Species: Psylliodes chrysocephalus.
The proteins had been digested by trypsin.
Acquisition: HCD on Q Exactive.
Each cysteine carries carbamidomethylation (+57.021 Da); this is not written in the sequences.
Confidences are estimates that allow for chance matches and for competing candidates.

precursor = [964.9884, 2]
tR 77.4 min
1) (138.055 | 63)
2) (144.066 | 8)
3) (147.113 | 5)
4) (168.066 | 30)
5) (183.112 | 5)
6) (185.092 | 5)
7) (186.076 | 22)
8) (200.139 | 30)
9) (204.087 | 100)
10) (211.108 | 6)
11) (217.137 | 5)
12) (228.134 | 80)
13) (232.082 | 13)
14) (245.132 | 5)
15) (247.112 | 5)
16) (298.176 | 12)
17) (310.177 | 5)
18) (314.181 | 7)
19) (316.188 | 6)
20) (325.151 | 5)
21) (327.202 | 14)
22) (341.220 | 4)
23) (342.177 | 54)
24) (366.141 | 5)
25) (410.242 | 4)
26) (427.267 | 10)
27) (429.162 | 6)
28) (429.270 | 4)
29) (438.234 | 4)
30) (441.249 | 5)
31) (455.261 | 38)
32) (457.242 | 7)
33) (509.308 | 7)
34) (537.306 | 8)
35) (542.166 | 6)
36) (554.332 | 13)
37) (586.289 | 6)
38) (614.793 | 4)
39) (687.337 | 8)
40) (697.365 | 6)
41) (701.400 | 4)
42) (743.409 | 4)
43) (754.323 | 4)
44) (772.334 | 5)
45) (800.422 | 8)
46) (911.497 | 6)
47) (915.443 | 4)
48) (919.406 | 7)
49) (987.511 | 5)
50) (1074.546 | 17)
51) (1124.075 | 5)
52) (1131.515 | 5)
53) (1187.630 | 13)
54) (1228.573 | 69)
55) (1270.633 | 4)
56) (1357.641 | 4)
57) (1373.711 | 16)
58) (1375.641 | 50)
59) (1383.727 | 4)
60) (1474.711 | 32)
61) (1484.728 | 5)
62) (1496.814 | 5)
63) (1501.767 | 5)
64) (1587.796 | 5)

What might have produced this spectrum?
NLNIVFPSEDLTEFYK, probability 0.99

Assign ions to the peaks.
147.113 = y1 | 310.177 = y2 | 457.242 = y3 | 586.289 = y4 | 687.337 = y5 | 800.422 = y6 | 915.443 = y7 | 1131.515 = y9 | 1228.573 = y10 | 614.793 = y10 2+ | 1375.641 = y11 | 1474.711 = y12 | 1587.796 = y13 | 228.134 = b2 | 342.177 = b3 | 455.261 = b4 | 554.332 = b5 | 701.400 = b6 | 1357.641 = y11-H2O | 211.108 = b2-NH3 | 325.151 = b3-NH3 | 438.234 = b4-NH3 | 537.306 = b5-NH3 | 200.139 = a2 | 314.181 = a3 | 427.267 = a4 | 185.092 = int PS | 327.202 = int NIV | 341.220 = int LNI | 429.162 = int PSED

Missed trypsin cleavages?
No missed cleavages.